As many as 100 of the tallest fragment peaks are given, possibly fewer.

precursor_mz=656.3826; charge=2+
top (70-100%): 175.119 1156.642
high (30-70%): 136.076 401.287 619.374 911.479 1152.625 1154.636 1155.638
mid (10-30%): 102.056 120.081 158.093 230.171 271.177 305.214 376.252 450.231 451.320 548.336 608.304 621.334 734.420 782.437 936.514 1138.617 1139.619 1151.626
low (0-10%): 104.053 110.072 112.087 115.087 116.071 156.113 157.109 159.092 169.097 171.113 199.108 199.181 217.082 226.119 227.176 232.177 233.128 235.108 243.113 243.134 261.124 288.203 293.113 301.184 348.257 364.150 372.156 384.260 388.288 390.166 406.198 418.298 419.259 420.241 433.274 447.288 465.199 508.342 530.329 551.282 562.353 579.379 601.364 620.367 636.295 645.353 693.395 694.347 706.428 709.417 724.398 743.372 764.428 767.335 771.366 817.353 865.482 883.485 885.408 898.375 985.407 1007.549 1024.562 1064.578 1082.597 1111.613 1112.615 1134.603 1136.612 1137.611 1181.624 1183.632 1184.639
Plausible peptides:
- [TMTpro]-AATAYELIR [0.99]
Molecular formula: C53[13C]7H99N13[15N]2O17
Calculated mass: 1310.7519 Da
Bond coverage: 8 of 8
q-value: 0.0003
Observed mass: 1310.751 Da
Peak identities:
y1 175.119
y2 288.203
y3 401.287
y4 530.329
y5 693.395
y6 764.428
y7 865.482
y8 936.514
b1 376.252
b2 447.288
b3 548.336
b4 619.374
b5 782.437
b6 911.479
b7 1024.562
y1-H2O 157.109
y1-NH3 158.093
y2-NH3 271.177
y3-NH3 384.260
b4-H2O 601.364
a1 348.257
a6 883.485
int AYE 364.150
int YEL 406.198
int TAYE 465.199
imm. E 102.056
imm. R-NH3 112.087
imm. Y 136.076
whole tag 305.214

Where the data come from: Source organism: Arabidopsis thaliana. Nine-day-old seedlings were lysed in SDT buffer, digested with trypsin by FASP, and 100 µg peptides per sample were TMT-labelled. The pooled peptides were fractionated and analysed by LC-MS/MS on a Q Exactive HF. Sample conditions: material: seedlings; medium: MS solid medium. Proteins were subjected to digestion with trypsin. These are HCD spectra acquired on Q Exactive HF.